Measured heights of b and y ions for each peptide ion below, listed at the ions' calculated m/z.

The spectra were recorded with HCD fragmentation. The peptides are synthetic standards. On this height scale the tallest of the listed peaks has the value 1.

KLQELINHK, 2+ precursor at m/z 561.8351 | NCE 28
147.1128; 0.34 = y1
242.1863; 0.17 = b2
284.1717; 0.28 = y2
370.2449; 0.13 = b3
398.2146; 0.21 = y3
441.2456; 0.08 = y7²⁺
488.7823; 0.21 = b8²⁺
497.7876; 0.45 = y8²⁺
499.2875; 0.09 = b4
511.2987; 0.13 = y4
612.3715; 0.11 = b5
624.3828; 0.17 = y5
725.4556; 0.21 = b6
753.4254; 0.43 = y6
839.4985; 0.30 = b7
881.4839; 0.72 = y7
976.5574; 0.38 = b8
994.5680; 1.00 = y8

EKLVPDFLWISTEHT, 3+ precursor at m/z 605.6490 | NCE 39
120.0655; 0.03 = y1
257.1244; 1.00 = y2
258.1448; 0.24 = b2
371.2289; 0.28 = b3
386.1670; 0.19 = y3
470.2973; 0.28 = b4
487.2147; 0.17 = y4
574.2467; 0.64 = y5
682.3770; 0.14 = b6
687.3308; 0.32 = y6
829.4454; 0.15 = b7
843.4485; 0.07 = y14²⁺
873.4101; 0.14 = y7
942.5295; 0.09 = b8
1128.6088; 0.01 = b9

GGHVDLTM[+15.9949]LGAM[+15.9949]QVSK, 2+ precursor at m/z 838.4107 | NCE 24
147.1128; 0.10 = y1
234.1448; 0.52 = y2
252.1091; 0.71 = b3
333.2133; 0.10 = y3
351.1775; 1.00 = b4
461.2718; 0.14 = y4
466.2045; 0.48 = b5
579.2885; 0.81 = b6
608.3073; 0.14 = y5
679.3444; 0.14 = y6
680.3362; 0.43 = b7
721.8420; 0.24 = b14²⁺
736.3658; 0.95 = y7
765.3580; 0.10 = b15²⁺
781.3893; 0.81 = y14²⁺
809.9000; 0.10 = y15²⁺
827.3716; 0.33 = b8
849.4499; 0.43 = y8
940.4557; 0.52 = b9
996.4853; 0.33 = y9
997.4772; 0.29 = b10
1068.5143; 0.14 = b11
1097.5330; 0.67 = y10
1210.6171; 0.33 = y11
1215.5497; 0.10 = b12
1325.6439; 0.90 = y12
1424.7124; 0.29 = y13
1442.6766; 0.14 = b14

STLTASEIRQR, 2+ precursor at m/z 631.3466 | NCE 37
175.1190; 0.75 = y1
189.0870; 1.00 = b2
302.1711; 0.17 = b3
303.1775; 0.33 = y2
394.7223; 0.17 = y6²⁺
403.2187; 0.25 = b4
430.2408; 0.17 = y7²⁺
480.7647; 0.50 = y8²⁺
537.3067; 0.58 = y9²⁺
572.3627; 0.33 = y4
587.8306; 0.33 = y10²⁺
701.4053; 0.08 = y5
788.4373; 0.42 = y6
859.4744; 0.50 = y7
959.5156; 0.25 = b9
960.5221; 0.83 = y8
1073.6062; 0.17 = y9
1087.5742; 0.08 = b10

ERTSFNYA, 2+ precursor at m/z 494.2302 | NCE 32
253.1183; 0.16 = y2
286.1510; 0.04 = b2
368.1747; 0.02 = b6²⁺
387.1987; 0.02 = b3
449.7063; 0.04 = b7²⁺
474.2307; 0.13 = b4
621.2991; 0.25 = b5
735.3420; 1.00 = b6
898.4053; 0.05 = b7

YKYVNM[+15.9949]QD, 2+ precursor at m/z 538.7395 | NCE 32
134.0448; 0.28 = y1
262.1034; 0.17 = y2
292.1656; 1.00 = b2
334.6738; 0.09 = b5²⁺
408.1915; 0.29 = b6²⁺
409.1388; 0.28 = y3
455.2289; 0.62 = b3
523.1817; 0.22 = y4
554.2973; 0.41 = b4
668.3402; 0.28 = b5
785.3134; 0.11 = y6
815.3756; 0.21 = b6
913.4084; 0.12 = y7

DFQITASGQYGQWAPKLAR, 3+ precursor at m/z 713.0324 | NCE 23
263.1026; 0.08 = b2
391.1612; 0.35 = b3
504.2453; 0.11 = b4
584.3879; 0.06 = y5
595.3275; 0.04 = y10²⁺
605.2930; 0.06 = b5
687.8675; 0.21 = y12²⁺
731.3835; 0.40 = y13²⁺
763.3621; 0.02 = b7
766.9020; 0.43 = y14²⁺
817.4259; 1.00 = y15²⁺
841.5043; 0.02 = y7
873.9680; 0.54 = y16²⁺
937.9972; 0.08 = y17²⁺
1026.5844; 0.02 = y9